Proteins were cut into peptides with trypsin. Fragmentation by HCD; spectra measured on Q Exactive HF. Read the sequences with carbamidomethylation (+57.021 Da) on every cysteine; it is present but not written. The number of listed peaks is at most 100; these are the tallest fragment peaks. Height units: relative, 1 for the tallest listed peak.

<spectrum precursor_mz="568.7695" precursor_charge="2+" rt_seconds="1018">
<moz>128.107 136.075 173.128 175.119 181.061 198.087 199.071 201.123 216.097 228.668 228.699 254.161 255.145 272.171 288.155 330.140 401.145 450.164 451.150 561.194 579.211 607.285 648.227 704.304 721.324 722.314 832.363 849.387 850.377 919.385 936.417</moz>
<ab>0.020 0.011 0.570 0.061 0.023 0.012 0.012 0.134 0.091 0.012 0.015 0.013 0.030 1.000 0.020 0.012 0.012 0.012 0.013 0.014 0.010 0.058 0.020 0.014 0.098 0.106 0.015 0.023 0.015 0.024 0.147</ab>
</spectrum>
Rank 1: SISQNGYDPR
How sure: 0.99
Runners-up: -
Modifications: none; Precursor mass error: -1.2 ppm; Explained intensity: 90%; Cleavages seen: 6 of 9; Measured neutral mass: 1135.524 Da; Stretches of unproven order: S1-I2, G6-D8
What each peak is: 175.119 y1, 272.171 y2, 607.285 y5, 721.324 y6, 849.387 y7, 936.417 y8, 201.123 b2, 288.155 b3, 254.161 y2-H2O, 255.145 y2-NH3, 704.304 y6-NH3, 832.363 y7-NH3, 919.385 y8-NH3, 173.128 a2, 198.087 int SQ-H2O, 216.097 int SQ, 330.140 int SQN, 450.164 int NGYD, 136.075 Imm-Y